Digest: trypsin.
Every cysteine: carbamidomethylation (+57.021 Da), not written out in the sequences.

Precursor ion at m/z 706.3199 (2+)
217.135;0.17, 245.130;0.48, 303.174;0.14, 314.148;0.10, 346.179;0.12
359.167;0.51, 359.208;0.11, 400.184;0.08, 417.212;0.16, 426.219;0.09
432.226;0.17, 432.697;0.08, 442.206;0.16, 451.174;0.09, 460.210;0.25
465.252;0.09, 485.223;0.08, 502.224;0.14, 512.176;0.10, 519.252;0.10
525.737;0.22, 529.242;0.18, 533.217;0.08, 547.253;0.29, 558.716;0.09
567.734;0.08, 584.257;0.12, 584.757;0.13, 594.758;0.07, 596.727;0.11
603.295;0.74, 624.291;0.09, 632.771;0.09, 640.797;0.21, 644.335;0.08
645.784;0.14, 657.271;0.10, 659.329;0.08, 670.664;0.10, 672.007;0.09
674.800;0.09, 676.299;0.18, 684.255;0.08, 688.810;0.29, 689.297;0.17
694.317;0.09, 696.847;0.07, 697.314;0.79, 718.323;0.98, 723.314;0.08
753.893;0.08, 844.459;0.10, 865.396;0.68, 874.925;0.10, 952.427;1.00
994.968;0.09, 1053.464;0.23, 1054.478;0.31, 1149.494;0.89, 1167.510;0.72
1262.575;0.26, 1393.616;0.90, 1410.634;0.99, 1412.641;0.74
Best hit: MLNTSFDWNGAR
Posterior probability: 0.99
Lower-ranked matches: none in contention
Elemental formula: C61H90N18O19S
Error: -6.9 ppm
Bond coverage: 9 of 11
Specificity: one end was not made by the enzyme
Order not fixed by the main ion series: G10-R12
Peaks accounted for:
a2: 217.135
b2: 245.130
y3: 303.174
b3: 359.167
y4-NH3: 400.184
y4: 417.212
a4: 432.226
b4-H2O: 442.206
b4: 460.210
a5: 519.252
b5-H2O: 529.242
b5: 547.253
y10^2: 584.257
y10^2+i: 584.757
y5: 603.295
y11^2: 640.797
b6-H2O: 676.299
b6: 694.317
p-H2O^2: 697.314
y6: 718.323
y7: 865.396
y8: 952.427
y9: 1053.464
y10-H2O: 1149.494
y10: 1167.510
y11-H2O: 1262.575